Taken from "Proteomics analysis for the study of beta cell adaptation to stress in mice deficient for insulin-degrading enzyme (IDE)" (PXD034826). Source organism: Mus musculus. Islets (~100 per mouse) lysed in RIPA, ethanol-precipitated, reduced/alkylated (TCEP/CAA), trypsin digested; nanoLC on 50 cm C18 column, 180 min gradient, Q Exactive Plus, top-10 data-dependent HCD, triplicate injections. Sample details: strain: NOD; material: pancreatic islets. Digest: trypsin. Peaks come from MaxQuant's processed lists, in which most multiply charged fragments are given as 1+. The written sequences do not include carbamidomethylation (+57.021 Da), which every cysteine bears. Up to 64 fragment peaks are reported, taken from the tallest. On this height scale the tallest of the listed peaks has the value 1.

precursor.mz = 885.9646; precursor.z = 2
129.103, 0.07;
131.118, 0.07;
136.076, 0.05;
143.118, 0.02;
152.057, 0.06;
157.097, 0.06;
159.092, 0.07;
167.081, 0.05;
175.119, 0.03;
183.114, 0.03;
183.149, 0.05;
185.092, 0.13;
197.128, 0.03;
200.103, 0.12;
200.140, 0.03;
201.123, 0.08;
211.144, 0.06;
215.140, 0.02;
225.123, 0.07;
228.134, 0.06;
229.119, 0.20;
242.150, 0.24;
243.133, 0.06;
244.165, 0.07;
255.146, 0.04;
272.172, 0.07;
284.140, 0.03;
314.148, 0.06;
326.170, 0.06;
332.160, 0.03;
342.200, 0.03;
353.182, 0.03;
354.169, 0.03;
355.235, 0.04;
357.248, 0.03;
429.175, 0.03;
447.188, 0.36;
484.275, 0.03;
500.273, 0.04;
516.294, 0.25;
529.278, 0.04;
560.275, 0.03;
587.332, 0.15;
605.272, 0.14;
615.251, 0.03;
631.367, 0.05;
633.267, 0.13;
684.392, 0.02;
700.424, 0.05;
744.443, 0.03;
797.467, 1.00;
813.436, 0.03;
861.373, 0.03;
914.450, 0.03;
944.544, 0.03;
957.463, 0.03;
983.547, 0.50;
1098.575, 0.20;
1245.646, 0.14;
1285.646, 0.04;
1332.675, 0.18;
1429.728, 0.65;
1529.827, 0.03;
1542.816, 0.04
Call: IDIPSFDWPIAPFPR
Match confidence: high
Alternatives: none
Molecular formula: C87H123N19O21
Explained intensity: 72%
Bond coverage: 11 of 14
Source protein: 4-aminobutyrate aminotransferase, mitochondrial (Abat, P61922)
Measured neutral mass: 1769.915 Da
Order taken from the database: I1-D2, P9-I10, P12-F13
Annotated peaks:
129.103, 0.07 [n/a];
131.118, 0.07 [n/a];
136.076, 0.05 [n/a];
143.118, 0.02 [n/a];
152.057, 0.06 [n/a];
157.097, 0.06 [PS-CO internal];
159.092, 0.07 [imm(W)];
167.081, 0.05 [PS-H2O internal];
175.119, 0.03 [y1];
183.114, 0.03 [n/a];
183.149, 0.05 [IP-CO internal];
185.092, 0.13 [PS internal];
197.128, 0.03 [n/a];
200.103, 0.12 [n/a];
200.140, 0.03 [n/a];
201.123, 0.08 [a2];
211.144, 0.06 [IP internal];
215.140, 0.02 [n/a];
225.123, 0.07 [n/a];
228.134, 0.06 [n/a];
229.119, 0.20 [b2];
242.150, 0.24 [n/a];
243.133, 0.06 [n/a];
244.165, 0.07 [n/a];
255.146, 0.04 [y2-NH3];
272.172, 0.07 [y2];
284.140, 0.03 [WP internal];
314.148, 0.06 [PSF-H2O internal];
326.170, 0.06 [DIP internal];
332.160, 0.03 [PSF internal];
342.200, 0.03 [b3];
353.182, 0.03 [n/a];
354.169, 0.03 [n/a];
355.235, 0.04 [n/a];
357.248, 0.03 [n/a];
429.175, 0.03 [n/a];
447.188, 0.36 [PSFD internal];
484.275, 0.03 [n/a];
500.273, 0.04 [n/a];
516.294, 0.25 [y4];
529.278, 0.04 [n/a];
560.275, 0.03 [n/a];
587.332, 0.15 [y5];
605.272, 0.14 [n/a];
615.251, 0.03 [n/a];
631.367, 0.05 [n/a];
633.267, 0.13 [PSFDW internal];
684.392, 0.02 [n/a];
700.424, 0.05 [n/a];
744.443, 0.03 [n/a];
797.467, 1.00 [y7];
813.436, 0.03 [n/a];
861.373, 0.03 [n/a];
914.450, 0.03 [n/a];
944.544, 0.03 [n/a];
957.463, 0.03 [n/a];
983.547, 0.50 [y8];
1098.575, 0.20 [y9];
1245.646, 0.14 [y10];
1285.646, 0.04 [n/a];
1332.675, 0.18 [y11];
1429.728, 0.65 [y12];
1529.827, 0.03 [n/a];
1542.816, 0.04 [y13]